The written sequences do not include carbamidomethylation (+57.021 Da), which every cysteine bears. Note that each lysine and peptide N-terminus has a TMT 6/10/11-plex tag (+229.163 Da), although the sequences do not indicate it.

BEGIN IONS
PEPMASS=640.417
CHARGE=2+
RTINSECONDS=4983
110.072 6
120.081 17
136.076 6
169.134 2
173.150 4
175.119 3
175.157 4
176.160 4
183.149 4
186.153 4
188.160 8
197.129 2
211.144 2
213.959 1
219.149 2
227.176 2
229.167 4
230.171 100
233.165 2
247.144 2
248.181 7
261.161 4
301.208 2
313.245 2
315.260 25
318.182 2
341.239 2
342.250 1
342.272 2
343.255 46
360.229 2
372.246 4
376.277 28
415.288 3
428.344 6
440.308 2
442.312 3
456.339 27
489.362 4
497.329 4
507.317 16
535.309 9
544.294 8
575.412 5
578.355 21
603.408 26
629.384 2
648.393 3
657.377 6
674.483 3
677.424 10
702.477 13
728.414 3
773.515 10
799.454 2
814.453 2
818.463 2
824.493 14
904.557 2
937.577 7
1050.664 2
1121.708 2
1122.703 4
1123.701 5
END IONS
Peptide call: LIFVAMK (99%)
Modified residues: only the fixed ones | Calculated mass: 1278.8139 Da | Explained intensity: 73% | Bonds covered: 6 of 6 | Source protein: Trimeric intracellular cation channel type A (Tmem38a, Q3TMP8) | Organism: Mus musculus | Order not shown by the fragments: none
What each peak is: 120.08 = Imm-F, 219.15 = int. FV-28, 230.17 = whole tag, 233.17 = int. IF-28, 247.14 = int. FV, 261.16 = int. IF, 315.26 = a1, 318.18 = int. FVA, 343.26 = b1, 360.23 = int. IFV, 376.28 = y1, 428.34 = a2, 456.34 = b2, 507.32 = y2, 575.41 = a3, 578.36 = y3, 603.41 = b3, 674.48 = a4, 677.42 = y4, 702.48 = b4, 773.52 = b5, 824.49 = y5, 904.56 = b6, 937.58 = y6
Probable co-eluting peptide: EANLAAAFGKPINF [z=3] - 544.29 = b3, 657.38 = b4, 728.41 = b5, 799.45 = b6

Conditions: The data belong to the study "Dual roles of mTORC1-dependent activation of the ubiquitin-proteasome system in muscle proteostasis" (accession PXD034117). The sample analysed here came from Mus musculus. Conditions of this sample: material: skeletal muscle. The digesting enzyme was trypsin. Measurements were performed with Q Exactive HF as the instrument.